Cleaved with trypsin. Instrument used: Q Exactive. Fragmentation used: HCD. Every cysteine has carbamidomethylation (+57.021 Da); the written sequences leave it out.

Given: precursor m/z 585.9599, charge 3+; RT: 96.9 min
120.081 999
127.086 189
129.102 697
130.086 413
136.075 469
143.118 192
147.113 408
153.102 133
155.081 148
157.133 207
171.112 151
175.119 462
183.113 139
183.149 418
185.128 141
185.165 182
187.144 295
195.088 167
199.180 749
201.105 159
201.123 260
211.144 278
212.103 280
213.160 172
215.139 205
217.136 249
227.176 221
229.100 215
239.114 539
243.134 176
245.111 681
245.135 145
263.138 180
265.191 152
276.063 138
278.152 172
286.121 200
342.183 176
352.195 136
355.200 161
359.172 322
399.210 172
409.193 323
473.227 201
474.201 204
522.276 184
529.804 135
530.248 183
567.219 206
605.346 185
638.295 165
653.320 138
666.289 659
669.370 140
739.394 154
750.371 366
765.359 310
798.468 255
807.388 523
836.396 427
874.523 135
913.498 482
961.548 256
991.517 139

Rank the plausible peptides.
KYDCVVAIGPMIMMK
Confidence: near certain, 99%

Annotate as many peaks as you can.
y1-H2O (129.102) | y1-NH3 (130.086) | imm(Y) (136.075) | y1 (147.113) | y2 (278.152) | internal-GPM (286.121) | internal-PMI (342.183) | internal-CVV (359.172) | y3 (409.193) | internal-PMIM (473.227) | internal-DCVV (474.201) | y4 (522.276) | b4 (567.219) | a5 (638.295) | y5 (653.320) | b5 (666.289) | y6 (750.371) | b6 (765.359) | y7 (807.388) | b7 (836.396) | y9 (991.517)

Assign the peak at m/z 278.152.
The identity of the m/z 278.152 peak is y2: the last 2 residues (MK), charge 1+.

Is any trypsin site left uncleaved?
1 altogether: after K1.

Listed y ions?
y1, y2, y3, y4, y5, y6, y7 and y9.

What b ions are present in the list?
b4, b5, b6 and b7.